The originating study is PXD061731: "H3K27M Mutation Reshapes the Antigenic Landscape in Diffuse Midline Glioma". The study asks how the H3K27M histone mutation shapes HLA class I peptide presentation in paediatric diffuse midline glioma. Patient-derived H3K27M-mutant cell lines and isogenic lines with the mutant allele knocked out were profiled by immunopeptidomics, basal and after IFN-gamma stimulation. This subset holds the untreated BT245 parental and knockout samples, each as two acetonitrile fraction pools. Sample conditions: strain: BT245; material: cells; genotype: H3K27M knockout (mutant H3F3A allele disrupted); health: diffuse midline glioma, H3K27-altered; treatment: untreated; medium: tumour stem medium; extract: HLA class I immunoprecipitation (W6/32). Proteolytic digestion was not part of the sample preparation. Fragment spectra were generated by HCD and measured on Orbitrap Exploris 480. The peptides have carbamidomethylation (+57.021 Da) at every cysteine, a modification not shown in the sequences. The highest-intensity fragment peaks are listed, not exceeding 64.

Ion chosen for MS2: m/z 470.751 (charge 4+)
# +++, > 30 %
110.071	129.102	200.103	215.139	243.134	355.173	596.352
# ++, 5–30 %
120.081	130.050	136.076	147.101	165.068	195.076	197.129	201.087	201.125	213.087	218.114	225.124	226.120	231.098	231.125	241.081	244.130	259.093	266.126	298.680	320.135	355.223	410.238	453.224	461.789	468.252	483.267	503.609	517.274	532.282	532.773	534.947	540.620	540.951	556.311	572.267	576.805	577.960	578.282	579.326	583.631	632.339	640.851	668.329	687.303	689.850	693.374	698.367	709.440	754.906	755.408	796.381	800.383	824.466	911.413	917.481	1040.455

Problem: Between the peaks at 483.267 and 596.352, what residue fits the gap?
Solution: Gap 113.085: leucine or isoleucine (L/I), residue mass 113.084.

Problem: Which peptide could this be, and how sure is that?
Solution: LEELDKAQEDILKHQA (firm, 99%)

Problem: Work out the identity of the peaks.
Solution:
- 215.139: a2
- 355.173: y3
- 243.134: b2
- 596.352: y5
- 200.103: y2-H2O
- 110.071: imm(H)
- 201.087: y2-NH3
- 483.267: y4
- 698.367: y12²⁺
- 244.130: internal DK
- 231.098: internal EE-CO
- 241.081: internal EE-H2O
- 259.093: internal EE
- 218.114: y2
- 755.408: y13²⁺ 13C
- 754.906: y13²⁺
- 576.805: y10²⁺
- 824.466: y7
- 709.440: y6
- 640.851: y11²⁺
- 266.126: internal HQ
- 355.223: y6²⁺
- 689.850: y12-NH3²⁺
- 532.773: y9-NH3²⁺
- 225.124: b2-H2O
- 468.252: y8-H2O²⁺
- 532.282: y9-H2O²⁺
- 632.339: y11-NH3²⁺
- 298.680: y5²⁺
- 503.609: y13³⁺
- 579.326: y5-NH3

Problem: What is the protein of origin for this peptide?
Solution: Band 4.1-like protein 2 (EPB41L2, O43491), residues 631 to 646.

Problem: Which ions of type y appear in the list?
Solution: y2, y3, y4, y5, y6, y7, y10, y11, y12 and y13.

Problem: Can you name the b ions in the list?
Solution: b2.